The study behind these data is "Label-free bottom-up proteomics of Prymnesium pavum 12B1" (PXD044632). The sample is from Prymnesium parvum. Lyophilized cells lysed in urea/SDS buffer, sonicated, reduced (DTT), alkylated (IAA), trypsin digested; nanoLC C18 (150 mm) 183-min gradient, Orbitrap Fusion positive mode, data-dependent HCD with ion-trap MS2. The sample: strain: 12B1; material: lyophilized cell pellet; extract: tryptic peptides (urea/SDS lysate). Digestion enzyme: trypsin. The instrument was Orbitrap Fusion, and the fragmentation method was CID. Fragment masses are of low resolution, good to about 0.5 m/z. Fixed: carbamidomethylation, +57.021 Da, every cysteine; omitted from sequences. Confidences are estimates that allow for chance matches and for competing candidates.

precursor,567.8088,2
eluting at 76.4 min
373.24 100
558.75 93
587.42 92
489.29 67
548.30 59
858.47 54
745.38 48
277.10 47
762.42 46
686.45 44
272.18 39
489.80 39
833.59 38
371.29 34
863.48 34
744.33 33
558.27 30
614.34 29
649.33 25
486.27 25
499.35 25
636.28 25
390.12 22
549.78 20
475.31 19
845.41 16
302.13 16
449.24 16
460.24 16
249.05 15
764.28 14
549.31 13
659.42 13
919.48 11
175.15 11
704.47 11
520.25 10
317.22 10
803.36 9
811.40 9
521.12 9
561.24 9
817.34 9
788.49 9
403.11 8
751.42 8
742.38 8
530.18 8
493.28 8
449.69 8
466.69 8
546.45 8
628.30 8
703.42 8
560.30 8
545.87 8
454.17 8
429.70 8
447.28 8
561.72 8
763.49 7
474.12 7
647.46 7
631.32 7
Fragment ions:
* 175.15 = y1
* 272.18 = y2
* 302.13 = b3
* 373.24 = y3
* 449.24 = b4
* 486.27 = y4
* 520.25 = a5
* 530.18 = b5-H2O
* 548.30 = b5
* 549.31 = b5 M+1
* 558.75 = p-H2O++
* 587.42 = y5
* 631.32 = b6-H2O
* 649.33 = b6
* 686.45 = y6
* 762.42 = b7
* 763.49 = b7 M+1
* 833.59 = y7
* 845.41 = b8-H2O
* 863.48 = b8
Proposed sequence: SDVFVTITPR
Conf.: 0.99
Other possibilities: none found
Modified residues: none
Formula: C51H83N13O16
Intensity explained: 48%
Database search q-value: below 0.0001
Protein match: C2 domain-containing protein (AB1Y20_014132, A0AB34IHM8)
Position in protein: 1206-1215
Protein's organism: Prymnesium parvum
Stretches of unproven order: S1-V3